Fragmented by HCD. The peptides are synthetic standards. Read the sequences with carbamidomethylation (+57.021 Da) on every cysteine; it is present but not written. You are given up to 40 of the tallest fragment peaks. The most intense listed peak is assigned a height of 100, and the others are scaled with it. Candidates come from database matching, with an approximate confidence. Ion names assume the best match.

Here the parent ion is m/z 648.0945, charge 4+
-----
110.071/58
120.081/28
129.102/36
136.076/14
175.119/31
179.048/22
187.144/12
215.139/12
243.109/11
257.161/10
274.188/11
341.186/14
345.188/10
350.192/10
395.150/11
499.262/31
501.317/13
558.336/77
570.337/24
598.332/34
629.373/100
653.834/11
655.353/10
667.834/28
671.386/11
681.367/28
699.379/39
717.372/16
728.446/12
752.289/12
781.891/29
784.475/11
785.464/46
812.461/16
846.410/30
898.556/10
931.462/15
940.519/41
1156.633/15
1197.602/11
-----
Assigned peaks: y1 at 175.119, y2 at 274.188, y4 at 501.317, y5 at 558.336, y6 at 629.373, y7 at 728.446, y8 at 785.464, y9 at 898.556, y11 at 1156.633, b3 at 345.188, b5 at 499.262, b6 at 598.332, b7 at 699.379, b7 2+ at 350.192, b8 at 812.461, b9 at 940.519, b11 at 1197.602, b12 2+ at 667.834, b13 2+ at 717.372, b14 2+ at 781.891, b15 2+ at 846.410, b17 2+ at 931.462, y2-NH3 at 257.161, b7-H2O at 681.367, b7-H2O 2+ at 341.186, a6 at 570.337, a7 at 671.386, int TL-CO at 187.144, int TL at 215.139, int AGN at 243.109, int PCH at 395.150, imm(H) at 110.071
Proposed sequence: RTSPGVTLQPCHVEELGVAGNIVR (confidence 0.99)
Theoretical neutral mass: 2588.3493 Da; Mass error: -0.2 ppm; Matched intensity: 85%; Measured neutral mass: 2588.349 Da; Residues the ladder does not order: R1-S3, P4-G5, P10-C11, N21-I22